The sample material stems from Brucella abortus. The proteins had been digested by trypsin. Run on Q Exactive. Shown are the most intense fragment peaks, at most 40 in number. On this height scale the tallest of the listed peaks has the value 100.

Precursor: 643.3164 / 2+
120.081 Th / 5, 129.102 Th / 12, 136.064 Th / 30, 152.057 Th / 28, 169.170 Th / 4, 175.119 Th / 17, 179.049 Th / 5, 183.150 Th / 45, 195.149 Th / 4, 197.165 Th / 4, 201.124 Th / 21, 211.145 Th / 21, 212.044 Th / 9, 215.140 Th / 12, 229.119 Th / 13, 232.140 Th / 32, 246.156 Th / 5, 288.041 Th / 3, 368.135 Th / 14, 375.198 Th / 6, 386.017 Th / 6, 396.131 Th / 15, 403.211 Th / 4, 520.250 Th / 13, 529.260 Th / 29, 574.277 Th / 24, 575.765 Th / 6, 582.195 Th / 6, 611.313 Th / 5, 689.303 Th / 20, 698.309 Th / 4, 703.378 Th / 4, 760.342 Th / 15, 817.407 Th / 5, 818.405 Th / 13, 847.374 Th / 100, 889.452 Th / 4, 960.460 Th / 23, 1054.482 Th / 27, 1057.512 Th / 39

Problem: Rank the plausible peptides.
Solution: VEPLSADGNPMR
Estimated confidence: secure, 99%

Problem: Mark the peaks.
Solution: y8 847.374, internal PL-CO 183.150, y10 1057.512, y10++ 529.260, y5 574.277, y9 960.460, internal PL 211.145, a2 201.124, y6 689.303, y1 175.119, y7 760.342, b2 229.119, y10-H2O++ 520.250, y3 403.211

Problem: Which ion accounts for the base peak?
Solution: That peak, m/z 847.374, is y8: the last 8 residues (SADGNPMR), charge 1+.

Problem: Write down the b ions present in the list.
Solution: b2.